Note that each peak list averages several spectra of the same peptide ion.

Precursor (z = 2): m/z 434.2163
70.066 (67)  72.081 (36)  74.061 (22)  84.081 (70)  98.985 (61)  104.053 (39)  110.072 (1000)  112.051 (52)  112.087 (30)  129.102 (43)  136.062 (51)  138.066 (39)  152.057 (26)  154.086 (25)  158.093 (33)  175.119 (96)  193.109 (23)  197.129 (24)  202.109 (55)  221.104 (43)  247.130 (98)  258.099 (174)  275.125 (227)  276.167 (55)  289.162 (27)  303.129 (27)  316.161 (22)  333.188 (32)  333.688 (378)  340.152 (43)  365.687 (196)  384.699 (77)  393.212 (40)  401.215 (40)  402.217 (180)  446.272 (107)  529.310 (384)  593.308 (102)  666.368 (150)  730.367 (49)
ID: HHM(ox)ITGR - 99%
Elemental formula: C35H58N14O10S
Calculated mass: 866.4181 Da
Bond coverage: 5 of 6
Species: Escherichia coli
Fragment matches: 175.119 (y1) | 333.188 (y3) | 446.272 (y4) | 593.308 (y5) | 730.367 (y6) | 365.687 (y6++) | 275.125 (b2) | 158.093 (y1-NH3) | 316.161 (y3-NH3) | 529.310 (y5-CH4SO) | 666.368 (y6-CH4SO) | 333.688 (y6-CH4SO++) | 247.130 (a2) | 402.217 (prec-CH4SO++) | 74.061 (imm. T) | 104.053 (imm. M) | 110.072 (imm. H) | 112.087 (imm. R-NH3)

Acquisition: The specimen is from Escherichia coli. Method used for fragmentation: HCD.